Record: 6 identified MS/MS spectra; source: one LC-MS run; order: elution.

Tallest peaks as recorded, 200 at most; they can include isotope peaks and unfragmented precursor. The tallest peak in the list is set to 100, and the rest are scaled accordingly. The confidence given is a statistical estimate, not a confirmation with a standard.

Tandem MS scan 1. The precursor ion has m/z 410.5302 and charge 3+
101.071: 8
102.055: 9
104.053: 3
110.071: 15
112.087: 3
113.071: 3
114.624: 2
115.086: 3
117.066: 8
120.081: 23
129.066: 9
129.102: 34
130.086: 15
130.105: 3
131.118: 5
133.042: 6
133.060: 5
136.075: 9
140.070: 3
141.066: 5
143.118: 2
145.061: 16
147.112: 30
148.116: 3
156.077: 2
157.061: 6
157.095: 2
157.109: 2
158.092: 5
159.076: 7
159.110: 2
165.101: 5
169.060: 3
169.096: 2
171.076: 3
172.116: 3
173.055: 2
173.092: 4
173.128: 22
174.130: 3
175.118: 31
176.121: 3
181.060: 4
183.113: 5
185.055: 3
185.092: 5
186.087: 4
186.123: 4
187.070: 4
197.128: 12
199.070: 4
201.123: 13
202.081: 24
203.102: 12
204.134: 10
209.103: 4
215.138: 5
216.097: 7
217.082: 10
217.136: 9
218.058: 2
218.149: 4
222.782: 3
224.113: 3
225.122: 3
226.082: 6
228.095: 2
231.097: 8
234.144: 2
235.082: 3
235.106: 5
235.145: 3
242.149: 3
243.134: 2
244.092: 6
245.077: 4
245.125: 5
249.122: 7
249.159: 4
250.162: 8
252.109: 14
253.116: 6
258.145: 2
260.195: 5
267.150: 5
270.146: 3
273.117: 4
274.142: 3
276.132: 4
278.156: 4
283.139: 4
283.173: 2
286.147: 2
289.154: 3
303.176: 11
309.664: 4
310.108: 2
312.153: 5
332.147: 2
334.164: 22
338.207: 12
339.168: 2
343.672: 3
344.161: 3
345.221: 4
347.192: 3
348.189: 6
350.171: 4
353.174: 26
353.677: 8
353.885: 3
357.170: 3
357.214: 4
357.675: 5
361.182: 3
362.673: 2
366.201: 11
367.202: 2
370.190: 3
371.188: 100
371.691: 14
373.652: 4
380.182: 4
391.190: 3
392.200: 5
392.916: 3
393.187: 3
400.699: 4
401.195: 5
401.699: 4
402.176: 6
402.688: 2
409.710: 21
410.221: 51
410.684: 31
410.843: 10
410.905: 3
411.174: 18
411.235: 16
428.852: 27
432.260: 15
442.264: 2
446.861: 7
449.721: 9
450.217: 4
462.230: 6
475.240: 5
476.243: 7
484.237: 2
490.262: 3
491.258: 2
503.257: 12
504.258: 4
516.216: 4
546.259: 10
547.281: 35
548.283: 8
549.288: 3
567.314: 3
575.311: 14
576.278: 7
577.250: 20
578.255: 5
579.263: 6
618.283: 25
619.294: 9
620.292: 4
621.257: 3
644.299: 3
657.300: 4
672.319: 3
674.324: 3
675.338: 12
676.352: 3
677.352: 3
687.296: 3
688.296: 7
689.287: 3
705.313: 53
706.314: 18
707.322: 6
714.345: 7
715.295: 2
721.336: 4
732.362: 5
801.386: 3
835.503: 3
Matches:
1) TETPSAGHTNSK (90%)
Precursor error: +0.3 ppm; Share of listed intensity explained: 12%; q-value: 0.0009
Fragment ions: immonium E = 102.055 | immonium H = 110.071 | y1-18 = 129.102 | y1-17 = 130.086 | y1-18+i = 130.105 | y1 = 147.112 | y1+i = 148.116 | a2 = 203.102 | y4^2 = 225.122 | b2 = 231.097 | y2 = 234.144 | b3 = 332.147 | y3 = 348.189 | y8^2 = 401.195 | y8^2+i = 401.699 | y9^2 = 449.721 | y7 = 714.345 | y8 = 801.386

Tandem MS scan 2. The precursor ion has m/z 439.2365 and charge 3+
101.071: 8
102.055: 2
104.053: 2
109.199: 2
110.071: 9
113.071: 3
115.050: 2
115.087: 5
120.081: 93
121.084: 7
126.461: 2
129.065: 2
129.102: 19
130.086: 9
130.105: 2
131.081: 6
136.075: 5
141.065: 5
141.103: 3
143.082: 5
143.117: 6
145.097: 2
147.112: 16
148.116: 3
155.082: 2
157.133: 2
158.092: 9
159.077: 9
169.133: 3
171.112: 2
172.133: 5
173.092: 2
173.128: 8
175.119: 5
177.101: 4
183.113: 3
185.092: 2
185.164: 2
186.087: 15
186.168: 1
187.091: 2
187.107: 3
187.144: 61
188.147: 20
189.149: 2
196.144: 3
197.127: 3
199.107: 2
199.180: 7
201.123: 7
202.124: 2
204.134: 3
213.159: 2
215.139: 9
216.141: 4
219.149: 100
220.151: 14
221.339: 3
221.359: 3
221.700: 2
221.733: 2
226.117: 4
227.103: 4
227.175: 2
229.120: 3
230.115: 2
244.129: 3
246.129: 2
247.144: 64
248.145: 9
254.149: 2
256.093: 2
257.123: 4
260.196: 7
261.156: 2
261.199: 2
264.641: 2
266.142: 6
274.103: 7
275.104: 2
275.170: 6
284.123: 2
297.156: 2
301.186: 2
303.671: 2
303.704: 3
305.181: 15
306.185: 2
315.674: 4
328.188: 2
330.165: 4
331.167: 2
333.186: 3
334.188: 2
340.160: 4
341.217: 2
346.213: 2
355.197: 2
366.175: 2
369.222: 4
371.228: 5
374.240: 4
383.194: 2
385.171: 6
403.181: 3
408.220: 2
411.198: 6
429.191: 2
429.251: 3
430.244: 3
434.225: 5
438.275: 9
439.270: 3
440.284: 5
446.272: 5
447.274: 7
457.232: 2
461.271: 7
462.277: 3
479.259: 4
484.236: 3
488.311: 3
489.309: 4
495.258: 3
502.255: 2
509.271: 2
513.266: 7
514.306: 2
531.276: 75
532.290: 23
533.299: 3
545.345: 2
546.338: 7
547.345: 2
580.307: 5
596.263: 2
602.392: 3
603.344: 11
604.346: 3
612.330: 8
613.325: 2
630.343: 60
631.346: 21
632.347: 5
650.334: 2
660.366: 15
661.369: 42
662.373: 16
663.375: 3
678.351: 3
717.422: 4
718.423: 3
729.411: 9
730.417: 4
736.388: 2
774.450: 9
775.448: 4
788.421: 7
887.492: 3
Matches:
1) NAATAVGGAAASVGAK (90%)
Precursor error: -1.1 ppm; Share of listed intensity explained: 12%; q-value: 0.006
Fragment ions: y1-18 = 129.102 | y1-17 = 130.086 | y1-18+i = 130.105 | y1 = 147.112 | y1+i = 148.116 | a2 = 158.092 | b2 = 186.087 | b2+i = 187.091 | y2-17 = 201.123 | y2-17+i = 202.124 | b3 = 257.123 | y3 = 275.170 | b4-18 = 340.160 | y4 = 374.240 | b5-18 = 411.198 | y5 = 461.271 | y5+i = 462.277 | y7 = 603.344 | y7+i = 604.346 | y10 = 788.421 | y11 = 887.492

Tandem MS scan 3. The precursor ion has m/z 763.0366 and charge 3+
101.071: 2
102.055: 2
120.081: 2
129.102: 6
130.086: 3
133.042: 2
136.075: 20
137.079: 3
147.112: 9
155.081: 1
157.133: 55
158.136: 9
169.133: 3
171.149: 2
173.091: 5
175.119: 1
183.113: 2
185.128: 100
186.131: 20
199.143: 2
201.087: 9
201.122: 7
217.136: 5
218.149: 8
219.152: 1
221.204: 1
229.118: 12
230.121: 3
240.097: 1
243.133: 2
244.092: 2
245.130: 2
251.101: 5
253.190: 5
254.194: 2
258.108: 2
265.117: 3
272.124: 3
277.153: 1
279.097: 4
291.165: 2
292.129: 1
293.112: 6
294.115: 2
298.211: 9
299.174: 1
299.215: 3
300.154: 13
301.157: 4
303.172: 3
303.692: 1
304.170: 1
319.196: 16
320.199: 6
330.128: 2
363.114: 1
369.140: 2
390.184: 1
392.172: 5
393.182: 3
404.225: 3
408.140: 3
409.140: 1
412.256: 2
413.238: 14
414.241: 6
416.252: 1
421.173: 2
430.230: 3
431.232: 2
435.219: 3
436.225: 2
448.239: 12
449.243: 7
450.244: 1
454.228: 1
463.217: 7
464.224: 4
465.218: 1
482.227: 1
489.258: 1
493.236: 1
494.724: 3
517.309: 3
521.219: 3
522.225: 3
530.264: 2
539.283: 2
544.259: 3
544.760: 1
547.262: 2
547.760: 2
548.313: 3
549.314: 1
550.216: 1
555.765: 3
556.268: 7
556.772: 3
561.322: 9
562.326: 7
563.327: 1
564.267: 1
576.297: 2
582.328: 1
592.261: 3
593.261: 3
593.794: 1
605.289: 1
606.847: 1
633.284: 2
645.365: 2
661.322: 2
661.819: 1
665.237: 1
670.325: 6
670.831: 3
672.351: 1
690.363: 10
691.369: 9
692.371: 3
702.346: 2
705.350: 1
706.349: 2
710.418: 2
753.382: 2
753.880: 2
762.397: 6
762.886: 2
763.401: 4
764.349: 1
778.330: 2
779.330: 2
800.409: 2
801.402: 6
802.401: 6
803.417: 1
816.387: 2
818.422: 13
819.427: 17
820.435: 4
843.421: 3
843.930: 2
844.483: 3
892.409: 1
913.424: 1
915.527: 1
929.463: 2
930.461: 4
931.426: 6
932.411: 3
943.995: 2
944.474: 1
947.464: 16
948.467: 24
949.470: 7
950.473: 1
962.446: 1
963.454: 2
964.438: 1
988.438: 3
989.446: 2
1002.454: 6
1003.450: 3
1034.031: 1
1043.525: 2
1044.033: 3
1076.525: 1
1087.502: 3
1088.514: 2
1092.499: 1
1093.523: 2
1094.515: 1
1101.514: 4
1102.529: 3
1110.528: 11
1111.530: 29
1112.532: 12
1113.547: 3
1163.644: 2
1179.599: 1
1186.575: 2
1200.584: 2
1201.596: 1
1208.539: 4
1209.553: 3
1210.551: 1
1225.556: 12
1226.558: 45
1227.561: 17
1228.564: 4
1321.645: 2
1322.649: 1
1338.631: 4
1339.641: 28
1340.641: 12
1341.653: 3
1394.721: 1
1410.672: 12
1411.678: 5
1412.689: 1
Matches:
1) LMENEKNEVVVADNYFTGSK (99%)
Precursor error: +1.8 ppm; Share of listed intensity explained: 21%; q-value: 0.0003; From protein: UDP-glucuronic acid decarboxylase 3 (UXS3, Q9FIE8); Residues: 49-68
Fragment ions: immonium E = 102.055 | immonium F = 120.081 | y1-18 = 129.102 | y1-17 = 130.086 | immonium Y = 136.075 | immonium Y+i = 137.079 | y1 = 147.112 | a2 = 217.136 | b2 = 245.130 | y3 = 291.165 | int VVV = 298.211 | int VVV+i = 299.215 | b8^2 = 494.724 | y5 = 539.283 | b9^2 = 544.259 | b9^2+i = 544.760 | b10^2 = 593.794 | b12-17^2 = 670.325 | b12-17^2+i = 670.831 | y6 = 702.346 | y13-17^2 = 706.349 | y7 = 816.387 | y8 = 931.426 | y17-18^2 = 948.467 | b8 = 988.438 | b8+i = 989.446 | y9 = 1002.454 | y9+i = 1003.450 | b9 = 1087.502 | b9+i = 1088.514 | y10 = 1101.514 | b10 = 1186.575 | y11 = 1200.584 | y11+i = 1201.596 | b12-17 = 1339.641 | b12-17+i = 1340.641 | b12-17+2i = 1341.653 | y13-18 = 1410.672 | y13-18+i = 1411.678 | y13-18+2i = 1412.689

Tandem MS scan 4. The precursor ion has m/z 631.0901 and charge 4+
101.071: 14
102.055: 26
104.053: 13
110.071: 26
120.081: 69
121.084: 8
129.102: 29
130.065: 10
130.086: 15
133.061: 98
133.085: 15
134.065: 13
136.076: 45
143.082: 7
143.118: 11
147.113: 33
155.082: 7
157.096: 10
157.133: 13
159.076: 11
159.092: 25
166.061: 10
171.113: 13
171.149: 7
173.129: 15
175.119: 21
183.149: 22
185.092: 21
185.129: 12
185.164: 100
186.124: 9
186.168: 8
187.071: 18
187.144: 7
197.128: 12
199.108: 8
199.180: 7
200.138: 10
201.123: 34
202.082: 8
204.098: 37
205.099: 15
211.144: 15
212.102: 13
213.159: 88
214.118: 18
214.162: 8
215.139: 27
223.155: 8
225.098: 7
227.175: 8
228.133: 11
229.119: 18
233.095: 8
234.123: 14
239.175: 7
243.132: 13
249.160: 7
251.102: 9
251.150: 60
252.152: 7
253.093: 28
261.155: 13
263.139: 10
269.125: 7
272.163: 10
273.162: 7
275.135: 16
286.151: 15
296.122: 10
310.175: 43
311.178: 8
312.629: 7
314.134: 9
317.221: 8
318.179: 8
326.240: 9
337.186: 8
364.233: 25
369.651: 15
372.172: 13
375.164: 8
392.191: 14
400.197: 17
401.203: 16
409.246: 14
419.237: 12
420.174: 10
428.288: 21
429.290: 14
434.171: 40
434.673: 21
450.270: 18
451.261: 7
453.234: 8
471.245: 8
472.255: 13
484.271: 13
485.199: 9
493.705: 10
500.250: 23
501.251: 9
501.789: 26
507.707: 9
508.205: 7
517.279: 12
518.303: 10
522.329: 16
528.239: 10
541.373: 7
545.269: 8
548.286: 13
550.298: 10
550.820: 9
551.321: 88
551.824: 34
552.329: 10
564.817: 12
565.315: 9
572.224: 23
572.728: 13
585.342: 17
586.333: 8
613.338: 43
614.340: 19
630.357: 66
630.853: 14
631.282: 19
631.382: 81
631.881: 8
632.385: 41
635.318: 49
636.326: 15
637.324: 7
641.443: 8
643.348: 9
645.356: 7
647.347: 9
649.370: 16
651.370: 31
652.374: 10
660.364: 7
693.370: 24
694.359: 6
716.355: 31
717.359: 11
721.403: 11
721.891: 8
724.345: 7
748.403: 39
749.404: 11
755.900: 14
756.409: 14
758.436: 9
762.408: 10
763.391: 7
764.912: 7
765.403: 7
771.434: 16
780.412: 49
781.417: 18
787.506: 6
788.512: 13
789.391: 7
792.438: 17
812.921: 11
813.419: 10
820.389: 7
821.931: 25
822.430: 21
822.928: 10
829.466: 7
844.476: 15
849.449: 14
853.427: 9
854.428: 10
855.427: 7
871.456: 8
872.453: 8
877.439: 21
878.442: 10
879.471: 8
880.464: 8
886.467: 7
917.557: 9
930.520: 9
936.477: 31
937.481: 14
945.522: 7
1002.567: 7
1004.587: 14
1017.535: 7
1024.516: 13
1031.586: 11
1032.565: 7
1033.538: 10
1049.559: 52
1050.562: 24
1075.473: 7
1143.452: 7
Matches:
1) LHLGEVVTTHPTVGSNVEELVYK (99%)
Precursor error: +3.5 ppm; Share of listed intensity explained: 19%; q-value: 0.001
Fragment ions: immonium E = 102.055 | immonium H = 110.071 | y1-18 = 129.102 | y1-17 = 130.086 | immonium Y = 136.076 | y1 = 147.113 | a2 = 223.155 | b2 = 251.150 | b2+i = 252.152 | y2 = 310.175 | y2+i = 311.178 | b3 = 364.233 | y3 = 409.246 | int VEEL = 471.245 | y4 = 522.329 | b16^3 = 548.286 | b5 = 550.298 | b12^2 = 643.348 | b6 = 649.370 | y5 = 651.370 | y5+i = 652.374 | b15-18^2 = 755.900 | y6-18 = 762.408 | y6-17 = 763.391 | b15^2 = 764.912 | y6 = 780.412 | y6+i = 781.417 | b16-18^2 = 812.921 | b16-18^2+i = 813.419 | b16^2 = 821.931 | b16^2+i = 822.430 | b16^2+2i = 822.928 | b17^2 = 871.456

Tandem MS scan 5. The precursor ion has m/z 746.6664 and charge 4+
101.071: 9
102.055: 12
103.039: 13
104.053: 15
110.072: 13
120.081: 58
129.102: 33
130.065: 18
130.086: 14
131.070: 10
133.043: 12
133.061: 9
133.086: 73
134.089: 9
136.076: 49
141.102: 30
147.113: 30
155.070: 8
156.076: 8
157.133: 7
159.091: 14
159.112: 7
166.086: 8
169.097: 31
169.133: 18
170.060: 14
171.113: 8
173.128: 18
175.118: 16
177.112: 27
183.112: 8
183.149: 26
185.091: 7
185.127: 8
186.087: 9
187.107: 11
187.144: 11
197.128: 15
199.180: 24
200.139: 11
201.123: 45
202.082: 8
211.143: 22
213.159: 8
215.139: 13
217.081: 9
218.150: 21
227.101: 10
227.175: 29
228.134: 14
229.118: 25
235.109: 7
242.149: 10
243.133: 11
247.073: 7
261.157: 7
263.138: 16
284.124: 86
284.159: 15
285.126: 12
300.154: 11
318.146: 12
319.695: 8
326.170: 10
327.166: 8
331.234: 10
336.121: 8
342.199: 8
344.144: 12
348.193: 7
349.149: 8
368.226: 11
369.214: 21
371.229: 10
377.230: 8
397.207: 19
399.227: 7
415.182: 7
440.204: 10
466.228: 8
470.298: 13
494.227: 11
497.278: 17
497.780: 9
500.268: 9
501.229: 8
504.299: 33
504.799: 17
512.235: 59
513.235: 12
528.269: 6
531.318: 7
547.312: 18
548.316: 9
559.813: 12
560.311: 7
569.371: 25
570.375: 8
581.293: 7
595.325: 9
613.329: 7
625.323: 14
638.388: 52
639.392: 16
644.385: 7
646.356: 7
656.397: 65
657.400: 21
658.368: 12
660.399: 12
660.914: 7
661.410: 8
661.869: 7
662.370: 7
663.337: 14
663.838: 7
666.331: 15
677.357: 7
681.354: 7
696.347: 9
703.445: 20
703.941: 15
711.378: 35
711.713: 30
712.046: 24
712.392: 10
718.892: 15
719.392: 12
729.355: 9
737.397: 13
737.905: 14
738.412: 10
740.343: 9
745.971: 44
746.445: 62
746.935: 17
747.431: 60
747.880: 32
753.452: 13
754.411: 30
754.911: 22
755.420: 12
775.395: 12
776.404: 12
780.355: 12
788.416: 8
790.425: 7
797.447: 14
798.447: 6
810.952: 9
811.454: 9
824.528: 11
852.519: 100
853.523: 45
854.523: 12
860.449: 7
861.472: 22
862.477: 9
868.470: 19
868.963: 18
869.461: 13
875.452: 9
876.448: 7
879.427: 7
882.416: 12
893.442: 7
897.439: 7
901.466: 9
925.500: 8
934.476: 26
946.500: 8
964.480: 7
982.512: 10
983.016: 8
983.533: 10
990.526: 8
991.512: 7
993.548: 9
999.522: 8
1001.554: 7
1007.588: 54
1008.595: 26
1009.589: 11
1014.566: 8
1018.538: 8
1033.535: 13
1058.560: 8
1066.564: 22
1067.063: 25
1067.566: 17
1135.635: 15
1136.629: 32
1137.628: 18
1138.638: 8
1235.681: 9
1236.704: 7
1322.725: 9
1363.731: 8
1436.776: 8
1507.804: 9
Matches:
1) KLEVVSPVPADIDIANSVEPLHISEIAK (99%)
Precursor error: +2.9 ppm; Share of listed intensity explained: 48%; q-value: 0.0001
Fragment ions: immonium E = 102.055 | immonium H = 110.072 | y1-18 = 129.102 | y1-17 = 130.086 | y1 = 147.113 | b3-18^2 = 177.112 | y2-18 = 200.139 | y2-17 = 201.123 | y2 = 218.150 | int PAD = 284.124 | int VSP = 284.159 | int PAD+i = 285.126 | int ADI = 300.154 | b6-18^2 = 319.695 | int VEP = 326.170 | y3 = 331.234 | int LEV = 342.199 | int DID = 344.144 | b7-18^2 = 368.226 | b3 = 371.229 | b7^2 = 377.230 | int PADI = 397.207 | y7^2 = 399.227 | int ADID = 415.182 | b4 = 470.298 | y9^2 = 504.299 | y9^2+i = 504.799 | int PADID = 512.235 | int PADID+i = 513.235 | y5 = 547.312 | int PLHIS = 548.316 | b11-17^2 = 559.813 | b11-17^2+i = 560.311 | b5 = 569.371 | b5+i = 570.375 | int PADIDI = 625.323 | b6-18 = 638.388 | b6-18+i = 639.392 | b6 = 656.397 | b6+i = 657.400 | y6 = 660.399 | y12^2 = 661.869 | y12^2+i = 662.370 | int PLHISE = 677.357 | y20^3 = 711.378 | y20^3+i = 711.713 | y20^3+2i = 712.046 | y13^2 = 718.892 | y13^2+i = 719.392 | b7 = 753.452 | y14^2 = 754.411 | y14^2+i = 754.911 | y7 = 797.447 | y7+i = 798.447 | y15^2 = 810.952 | y15^2+i = 811.454 | a8 = 824.528 | b8 = 852.519 | b8+i = 853.523 | b8+2i = 854.523 | y16^2 = 868.470 | y18^2 = 982.512 | y18^2+i = 983.016 | y9 = 1007.588 | y9+i = 1008.595 | y20^2 = 1066.564 | y20^2+i = 1067.063 | y20^2+2i = 1067.566 | b11 = 1135.635 | y10 = 1136.629 | y10+i = 1137.628 | y10+2i = 1138.638 | y11 = 1235.681 | y12 = 1322.725 | b13 = 1363.731 | y13 = 1436.776 | y14 = 1507.804

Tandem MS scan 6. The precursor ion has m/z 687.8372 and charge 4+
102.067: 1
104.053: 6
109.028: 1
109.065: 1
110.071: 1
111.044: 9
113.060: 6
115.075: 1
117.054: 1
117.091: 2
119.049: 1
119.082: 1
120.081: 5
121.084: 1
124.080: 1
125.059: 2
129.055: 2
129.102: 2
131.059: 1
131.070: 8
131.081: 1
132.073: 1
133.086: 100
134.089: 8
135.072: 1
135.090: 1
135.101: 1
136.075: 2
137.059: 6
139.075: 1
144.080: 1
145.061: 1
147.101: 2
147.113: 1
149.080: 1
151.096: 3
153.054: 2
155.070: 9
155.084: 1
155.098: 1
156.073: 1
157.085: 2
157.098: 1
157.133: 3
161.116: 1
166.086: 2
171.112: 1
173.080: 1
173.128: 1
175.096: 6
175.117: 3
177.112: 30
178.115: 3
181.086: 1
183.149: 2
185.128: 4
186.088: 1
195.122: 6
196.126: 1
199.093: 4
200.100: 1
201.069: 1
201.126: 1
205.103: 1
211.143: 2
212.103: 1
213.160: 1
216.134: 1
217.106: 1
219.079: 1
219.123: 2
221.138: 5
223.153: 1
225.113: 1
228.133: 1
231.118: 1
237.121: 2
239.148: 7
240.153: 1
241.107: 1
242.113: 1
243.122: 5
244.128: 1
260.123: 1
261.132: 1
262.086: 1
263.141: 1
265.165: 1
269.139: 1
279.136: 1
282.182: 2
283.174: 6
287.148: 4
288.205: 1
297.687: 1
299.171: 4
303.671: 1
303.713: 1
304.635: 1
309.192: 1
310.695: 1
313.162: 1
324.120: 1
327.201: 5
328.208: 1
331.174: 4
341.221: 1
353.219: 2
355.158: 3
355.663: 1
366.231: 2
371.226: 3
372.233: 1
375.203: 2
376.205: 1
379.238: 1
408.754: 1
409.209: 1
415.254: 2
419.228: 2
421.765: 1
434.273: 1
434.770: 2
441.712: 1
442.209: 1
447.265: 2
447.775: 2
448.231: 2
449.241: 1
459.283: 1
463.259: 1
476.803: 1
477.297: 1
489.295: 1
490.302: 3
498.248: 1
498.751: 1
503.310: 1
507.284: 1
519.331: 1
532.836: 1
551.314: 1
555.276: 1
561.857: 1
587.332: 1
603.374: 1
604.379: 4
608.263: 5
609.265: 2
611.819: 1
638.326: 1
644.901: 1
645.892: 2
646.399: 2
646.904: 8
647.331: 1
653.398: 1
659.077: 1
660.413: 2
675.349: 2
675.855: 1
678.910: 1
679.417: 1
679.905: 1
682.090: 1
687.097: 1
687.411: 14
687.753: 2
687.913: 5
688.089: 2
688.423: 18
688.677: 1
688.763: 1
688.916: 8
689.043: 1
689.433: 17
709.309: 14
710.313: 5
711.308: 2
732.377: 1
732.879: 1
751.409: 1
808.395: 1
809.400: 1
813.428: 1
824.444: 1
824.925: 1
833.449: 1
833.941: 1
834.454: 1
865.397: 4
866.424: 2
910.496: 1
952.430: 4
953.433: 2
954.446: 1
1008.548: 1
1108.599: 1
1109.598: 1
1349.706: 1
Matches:
1) LANPTFGDLNHLISATMSGVTC(cam)C(cam)LR (90%)
Precursor error: +0.1 ppm; Share of listed intensity explained: 13%; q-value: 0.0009
Fragment ions: immonium M = 104.053 | immonium H = 110.071 | immonium F = 120.081 | immonium F+i = 121.084 | a2 = 157.133 | y1 = 175.117 | b2 = 185.128 | y2 = 288.205 | b3 = 299.171 | y4^2 = 304.635 | y5^2 = 355.158 | y5^2+i = 355.663 | y3 = 448.231 | y4 = 608.263 | y4+i = 609.265 | b12-18^2 = 638.326 | b12^2 = 647.331 | y5 = 709.309 | y5+i = 710.313 | b16-17^2 = 824.925 | y7 = 865.397 | y8 = 952.430 | y8+i = 953.433

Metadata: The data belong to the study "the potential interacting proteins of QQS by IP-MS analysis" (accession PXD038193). The biological material was derived from Arabidopsis thaliana. Sample conditions: material: anthers; time: flower stage 12-15; genotype: QQS overexpression (35S:QQS-Flag); extract: anti-FLAG immunoprecipitation. Protease used: trypsin. The measurements used LTQ as the mass spectrometer and HCD for fragmentation.